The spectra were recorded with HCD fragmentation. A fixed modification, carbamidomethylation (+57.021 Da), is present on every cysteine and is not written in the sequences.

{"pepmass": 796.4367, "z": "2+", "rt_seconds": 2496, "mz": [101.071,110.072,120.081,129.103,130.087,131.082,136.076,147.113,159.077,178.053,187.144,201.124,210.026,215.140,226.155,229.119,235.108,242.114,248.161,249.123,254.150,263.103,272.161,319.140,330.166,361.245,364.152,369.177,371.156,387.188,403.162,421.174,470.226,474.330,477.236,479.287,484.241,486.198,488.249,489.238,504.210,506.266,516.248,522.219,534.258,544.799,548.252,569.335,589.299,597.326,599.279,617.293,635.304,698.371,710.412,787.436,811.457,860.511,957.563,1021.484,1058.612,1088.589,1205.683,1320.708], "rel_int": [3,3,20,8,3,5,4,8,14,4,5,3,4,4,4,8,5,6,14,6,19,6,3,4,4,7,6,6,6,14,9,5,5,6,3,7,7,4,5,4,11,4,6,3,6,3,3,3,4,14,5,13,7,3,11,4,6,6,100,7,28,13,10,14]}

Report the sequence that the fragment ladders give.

Charge 2+ and m/z 796.4367 put the neutral mass of the precursor at 1590.859 Da.

y ladder, read from the C-terminal end, beginning with water plus a proton (19.018):
y1 147.113: +128.095 = K
y2 248.161: +101.048 = T
y3 361.245: +113.084 = L/I
y4 474.330: +113.085 = L/I
y? 860.511: +386.181 = residues not identified by this step
y? 957.563: +97.052 = P
y? 1058.612: +101.049 = T
y? 1205.683: +147.071 = F
y? 1320.708: +115.025 = D
End of the y ladder to MH+: 271.16 = residues not identified by this step

Series: b; read from: N-terminus; start: a proton (1.007):
b2 159.077: +158.070 = a gap that could be A + S, or G + T
b3 272.161: +113.084 = L/I
b4 387.188: +115.027 = D
b5 534.258: +147.070 = F
b6 635.304: +101.046 = T

The steps fix [158.070 Da]LDFTP[386.181 Da]LLTK, where a mass stands for residues that they leave open. Mass does not tell L from I, so L stands for either.

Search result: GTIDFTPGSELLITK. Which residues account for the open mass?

Gap 158.070 -> GT (158.069)
Gap 386.181 -> GSEL (386.180)
Peptide mass: 1590.850 Da (calculated).

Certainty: firm
Annotated peaks:
957.563 y9
1058.612 y10
120.081 immonium F
254.150 b3-18
159.077 b2
597.326 int. PGSELL
1320.708 y12
387.188 b4
248.161 y2
617.293 b6-18
1205.683 y11
229.119 int. ID
129.103 y1-18
147.113 y1
635.304 b6
361.245 y3
479.287 y9^2
484.241 int. PGSEL
516.248 b5-18
263.103 int. DF
860.511 y8
249.123 int. FT
364.152 int. DFT
369.177 b4-18
474.330 y4
242.114 int. PGS
371.156 int. PGSE
534.258 b5
131.082 a2
187.144 int. TI-28
235.108 int. DF-28
215.140 int. TI
330.166 int. TID
506.266 a5
787.436 precursor-18^2
272.161 b3
130.087 y1-17
201.124 int. ID-28
477.236 int. TIDF